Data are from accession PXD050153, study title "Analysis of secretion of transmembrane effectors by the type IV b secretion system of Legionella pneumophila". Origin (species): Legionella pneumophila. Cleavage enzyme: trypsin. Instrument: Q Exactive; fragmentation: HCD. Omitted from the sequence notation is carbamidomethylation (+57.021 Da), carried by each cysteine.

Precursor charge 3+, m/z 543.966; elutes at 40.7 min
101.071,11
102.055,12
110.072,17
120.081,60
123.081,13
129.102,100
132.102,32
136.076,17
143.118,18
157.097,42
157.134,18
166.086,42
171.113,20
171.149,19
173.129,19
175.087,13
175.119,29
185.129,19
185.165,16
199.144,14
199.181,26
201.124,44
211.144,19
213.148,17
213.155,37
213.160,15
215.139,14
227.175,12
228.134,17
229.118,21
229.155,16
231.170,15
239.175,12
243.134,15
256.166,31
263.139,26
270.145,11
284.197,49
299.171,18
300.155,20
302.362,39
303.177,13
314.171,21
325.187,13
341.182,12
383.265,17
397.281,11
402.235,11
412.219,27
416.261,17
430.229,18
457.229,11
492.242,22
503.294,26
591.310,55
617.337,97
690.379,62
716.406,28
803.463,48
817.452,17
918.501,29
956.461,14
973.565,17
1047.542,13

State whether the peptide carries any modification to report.
Nope.

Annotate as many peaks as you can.
a2 129.102
y5 617.337
b2 157.097
b3 256.166
y8 918.501
y1 175.119
y6 716.406
y4 503.294
int. VVD 314.171
y7 817.452
y3 416.261
y2 303.177
y9 1047.542
Imm-E 102.055
Imm-Q 101.071
int. VDIE 457.229

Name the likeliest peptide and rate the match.
GVVVDIETTVNSIQR
P(correct): 99%